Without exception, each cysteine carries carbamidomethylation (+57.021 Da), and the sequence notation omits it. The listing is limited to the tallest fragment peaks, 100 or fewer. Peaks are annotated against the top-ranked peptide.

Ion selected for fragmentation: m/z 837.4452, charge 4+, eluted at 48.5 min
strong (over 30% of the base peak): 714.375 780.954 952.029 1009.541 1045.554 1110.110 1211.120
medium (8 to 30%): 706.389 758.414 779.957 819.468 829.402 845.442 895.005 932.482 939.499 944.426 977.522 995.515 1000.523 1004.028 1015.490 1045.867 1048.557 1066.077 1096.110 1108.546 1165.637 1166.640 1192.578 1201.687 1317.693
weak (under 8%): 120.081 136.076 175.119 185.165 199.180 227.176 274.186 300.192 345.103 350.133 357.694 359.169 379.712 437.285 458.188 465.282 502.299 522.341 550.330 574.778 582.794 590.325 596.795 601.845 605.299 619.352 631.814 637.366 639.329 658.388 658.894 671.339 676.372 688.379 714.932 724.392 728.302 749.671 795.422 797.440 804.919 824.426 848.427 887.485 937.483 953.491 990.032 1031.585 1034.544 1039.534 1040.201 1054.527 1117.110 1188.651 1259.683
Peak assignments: 175.119 is y_1 +R, 274.186 is y_2 +V, 502.299 is y_4 +ID, 714.375 is y_6 +PD, 357.694 is y_6^2, 829.402 is y_7 +D, 944.426 is y_8 +D, 1045.554 is y_28^3, 300.192 is b_3 +VIS, 1165.637 is b_11, 676.372 is b_13^2 +SV, 939.499 is b_17^2, 1110.110 is b_20^2 +LVE, 1166.640 is b_21^2 +L, 1259.683 is b_23^2 +AD, 1039.534 is y_18-NH3^2, 185.165 is a_2
ID: VISLVDRPVADSVIRPCLVELADDPDIDVR
Probability correct: 90%
Molecular formula: C145H244N40O48S; Monoisotopic mass: 3345.7602 Da; Error: -2.6 ppm; Matched intensity: 28%; Stretches of unproven order: V1-I2, L4-D11, S12-V13, I14-C17, L18-E20, P25-D26, I27-D28

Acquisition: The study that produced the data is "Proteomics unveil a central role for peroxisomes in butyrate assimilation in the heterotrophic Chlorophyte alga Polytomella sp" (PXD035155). The analysed material came from Polytomella sp. SAG 198.80. Conditions of this sample: strain: SAG 198.80; material: cells; medium: HAP medium with acetate (1 gC/L); time: exponential growth phase. Proteins were digested with trypsin. Instrument of acquisition: Q Exactive HF.